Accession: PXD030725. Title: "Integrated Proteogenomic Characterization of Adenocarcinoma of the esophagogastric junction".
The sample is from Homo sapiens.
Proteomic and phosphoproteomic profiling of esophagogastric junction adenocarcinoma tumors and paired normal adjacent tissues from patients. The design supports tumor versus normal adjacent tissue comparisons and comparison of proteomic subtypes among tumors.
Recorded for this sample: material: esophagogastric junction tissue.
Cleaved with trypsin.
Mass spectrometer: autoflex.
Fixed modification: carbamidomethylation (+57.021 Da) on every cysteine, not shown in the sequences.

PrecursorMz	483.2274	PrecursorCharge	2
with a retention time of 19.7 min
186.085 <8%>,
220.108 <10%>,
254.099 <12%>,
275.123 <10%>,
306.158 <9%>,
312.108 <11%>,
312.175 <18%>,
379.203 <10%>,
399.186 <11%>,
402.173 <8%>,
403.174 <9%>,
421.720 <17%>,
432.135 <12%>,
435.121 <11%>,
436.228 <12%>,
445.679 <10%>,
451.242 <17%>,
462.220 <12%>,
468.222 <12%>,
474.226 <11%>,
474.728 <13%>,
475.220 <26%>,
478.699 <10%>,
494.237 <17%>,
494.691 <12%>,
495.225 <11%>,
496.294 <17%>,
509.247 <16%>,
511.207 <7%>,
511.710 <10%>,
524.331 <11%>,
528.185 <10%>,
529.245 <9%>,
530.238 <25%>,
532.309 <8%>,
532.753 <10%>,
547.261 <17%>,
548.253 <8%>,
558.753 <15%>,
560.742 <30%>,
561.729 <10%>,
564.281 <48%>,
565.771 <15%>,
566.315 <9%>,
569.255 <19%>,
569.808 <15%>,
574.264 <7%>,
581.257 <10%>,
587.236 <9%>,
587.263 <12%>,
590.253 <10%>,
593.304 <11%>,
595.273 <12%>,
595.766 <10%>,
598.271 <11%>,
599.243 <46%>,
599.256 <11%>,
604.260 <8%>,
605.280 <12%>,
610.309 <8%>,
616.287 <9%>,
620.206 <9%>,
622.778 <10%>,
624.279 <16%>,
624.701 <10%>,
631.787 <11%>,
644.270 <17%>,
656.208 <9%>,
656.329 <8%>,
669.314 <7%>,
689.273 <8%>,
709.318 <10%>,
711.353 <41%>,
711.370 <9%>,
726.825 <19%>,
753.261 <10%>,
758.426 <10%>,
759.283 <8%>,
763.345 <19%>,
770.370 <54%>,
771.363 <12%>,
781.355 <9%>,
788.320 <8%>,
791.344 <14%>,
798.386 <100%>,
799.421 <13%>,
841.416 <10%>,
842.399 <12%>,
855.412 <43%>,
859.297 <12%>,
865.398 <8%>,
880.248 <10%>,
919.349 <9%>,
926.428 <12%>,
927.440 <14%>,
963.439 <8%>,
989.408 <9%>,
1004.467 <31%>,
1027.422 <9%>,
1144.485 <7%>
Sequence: no peptide assigned
Neutral mass: 964.440 Da